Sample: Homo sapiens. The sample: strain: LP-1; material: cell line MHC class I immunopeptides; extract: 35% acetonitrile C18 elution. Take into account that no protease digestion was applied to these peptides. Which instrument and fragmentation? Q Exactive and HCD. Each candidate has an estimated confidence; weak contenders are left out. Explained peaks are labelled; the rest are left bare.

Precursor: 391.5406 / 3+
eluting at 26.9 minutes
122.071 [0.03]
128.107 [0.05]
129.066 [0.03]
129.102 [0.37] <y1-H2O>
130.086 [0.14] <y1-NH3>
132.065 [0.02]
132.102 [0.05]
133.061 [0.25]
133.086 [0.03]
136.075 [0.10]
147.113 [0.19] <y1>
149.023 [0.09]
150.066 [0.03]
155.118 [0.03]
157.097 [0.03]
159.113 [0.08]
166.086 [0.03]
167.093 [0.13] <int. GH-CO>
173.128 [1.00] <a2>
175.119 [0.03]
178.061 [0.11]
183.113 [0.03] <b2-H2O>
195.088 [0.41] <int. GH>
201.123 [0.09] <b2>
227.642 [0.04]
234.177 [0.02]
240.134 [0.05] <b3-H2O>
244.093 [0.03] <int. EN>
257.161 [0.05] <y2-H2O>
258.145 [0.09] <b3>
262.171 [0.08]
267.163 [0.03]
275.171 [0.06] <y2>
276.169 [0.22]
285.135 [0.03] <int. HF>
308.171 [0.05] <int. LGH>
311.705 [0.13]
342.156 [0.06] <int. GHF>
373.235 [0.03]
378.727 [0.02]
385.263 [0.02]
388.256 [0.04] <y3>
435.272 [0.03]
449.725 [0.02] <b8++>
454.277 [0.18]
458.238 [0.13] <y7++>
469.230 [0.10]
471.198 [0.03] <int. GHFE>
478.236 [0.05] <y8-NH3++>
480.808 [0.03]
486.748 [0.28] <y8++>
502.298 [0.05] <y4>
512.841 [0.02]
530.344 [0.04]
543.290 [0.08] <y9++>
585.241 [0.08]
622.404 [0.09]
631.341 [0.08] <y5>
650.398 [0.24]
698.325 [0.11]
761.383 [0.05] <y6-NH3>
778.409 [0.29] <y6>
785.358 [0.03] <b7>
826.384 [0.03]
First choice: SLGHFENLQK (prob. 99%)
Mods: none
Elemental formula: C52H81N15O16
Calculated monoisotopic mass: 1171.5986 Da
Explained intensity: 61%
Bonds covered: 9 of 9
Species: Homo sapiens